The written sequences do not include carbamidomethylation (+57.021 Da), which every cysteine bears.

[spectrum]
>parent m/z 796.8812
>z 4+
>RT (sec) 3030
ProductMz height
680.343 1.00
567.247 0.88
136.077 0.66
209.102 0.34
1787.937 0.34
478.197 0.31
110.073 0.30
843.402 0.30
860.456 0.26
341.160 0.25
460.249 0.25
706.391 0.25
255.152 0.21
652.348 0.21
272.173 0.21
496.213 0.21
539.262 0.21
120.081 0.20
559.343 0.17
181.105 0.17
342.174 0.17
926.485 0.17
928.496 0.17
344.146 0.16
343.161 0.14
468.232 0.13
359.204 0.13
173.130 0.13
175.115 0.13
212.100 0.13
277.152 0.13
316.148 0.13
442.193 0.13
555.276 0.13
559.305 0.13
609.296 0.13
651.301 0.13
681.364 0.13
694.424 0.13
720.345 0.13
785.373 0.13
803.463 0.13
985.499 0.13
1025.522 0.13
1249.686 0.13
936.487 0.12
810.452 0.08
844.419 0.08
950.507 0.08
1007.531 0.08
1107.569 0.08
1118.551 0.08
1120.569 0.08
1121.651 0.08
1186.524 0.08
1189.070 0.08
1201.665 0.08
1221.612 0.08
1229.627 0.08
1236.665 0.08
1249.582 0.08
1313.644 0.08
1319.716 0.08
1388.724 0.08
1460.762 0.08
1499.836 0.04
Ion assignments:
272.173  y2
359.204  y3
460.249  y4
706.391  y6
1313.644  y11
926.485  y16++
209.102  b2
496.213  b5
567.247  b6
680.343  b7
843.402  b8
1186.524  b11
342.174  y3-NH3
860.456  y8-CH4SO
1007.531  y9-CH4SO
1787.937  y16-CH4SO
478.197  b5-H2O
181.105  a2
277.152  int IY
344.146  int LDD
110.073  imm H
120.081  imm F
136.077  imm Y
Proposed peptide: HATGEAIYLDDM(+15.99)PAVDRELFM(+15.99)AFVTSPR, 90%
Modified residues: oxidation on M12 and oxidation on M21
Monoisotopic mass: 3183.5005 Da
Bonds covered: 12 of 27
Organism: Oryctolagus cuniculus
Neutral mass: 3183.496 Da

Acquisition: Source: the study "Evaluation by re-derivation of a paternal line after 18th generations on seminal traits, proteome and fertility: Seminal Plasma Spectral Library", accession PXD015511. The biological material was derived from Oryctolagus cuniculus. The study asks whether 18 generations of selection for daily weight gain in a paternal rabbit line changed semen traits, the seminal plasma and sperm proteome, and fertility, by comparing two groups re-derived from vitrified embryos. These runs form a spectral library: a pool of seminal plasma from both groups, split into gel slices and run in data-dependent mode to support later SWATH quantification. Digestion of the proteins employed trypsin. Analysis was carried out on TripleTOF 5600.